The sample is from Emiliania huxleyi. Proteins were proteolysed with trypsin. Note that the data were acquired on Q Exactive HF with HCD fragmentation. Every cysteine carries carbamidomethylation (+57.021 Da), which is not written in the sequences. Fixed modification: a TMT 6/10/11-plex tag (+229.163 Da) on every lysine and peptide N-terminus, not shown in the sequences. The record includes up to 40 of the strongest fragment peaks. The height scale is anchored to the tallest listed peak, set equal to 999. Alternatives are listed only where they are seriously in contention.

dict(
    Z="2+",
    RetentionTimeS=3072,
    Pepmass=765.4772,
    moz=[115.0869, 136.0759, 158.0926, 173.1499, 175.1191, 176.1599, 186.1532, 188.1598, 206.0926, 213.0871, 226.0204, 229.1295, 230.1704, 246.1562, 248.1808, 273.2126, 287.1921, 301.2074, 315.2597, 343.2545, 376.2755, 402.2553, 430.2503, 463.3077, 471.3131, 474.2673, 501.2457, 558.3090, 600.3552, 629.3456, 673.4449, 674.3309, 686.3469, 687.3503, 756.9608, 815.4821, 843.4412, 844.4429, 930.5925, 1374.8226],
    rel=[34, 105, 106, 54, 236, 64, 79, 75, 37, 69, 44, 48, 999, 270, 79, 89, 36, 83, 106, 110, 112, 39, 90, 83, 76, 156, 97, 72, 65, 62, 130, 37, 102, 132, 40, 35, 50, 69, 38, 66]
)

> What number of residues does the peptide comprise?
9 residues in total.

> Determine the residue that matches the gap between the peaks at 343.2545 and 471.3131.
The spacing comes out at 128.0586. That corresponds to glutamine (Q), residue mass 128.0586.

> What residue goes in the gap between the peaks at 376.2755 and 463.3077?
The spacing comes out at 87.0322. That corresponds to serine (S), residue mass 87.0320.

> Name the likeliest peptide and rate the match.
IQETRPISK (very high)

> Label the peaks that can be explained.
| m/z | ion |
|---|---|
| 376.2755 | y1 |
| 463.3077 | y2 |
| 673.4449 | y4 |
| 930.5925 | y6 |
| 343.2545 | b1 |
| 471.3131 | b2 |
| 600.3552 | b3 |
| 315.2597 | a1 |
| 756.9608 | parent-NH3 2+ |
| 230.1704 | cleaved tag |
Further peaks fit a co-eluting peptide: AEQAVDPDVEAR/2 at m/z 764.90, with y1 175.1191, y2 246.1562, b2 430.2503, y4 474.2673, b3 558.3090, b4 629.3456, y6 686.3469, b6 843.4412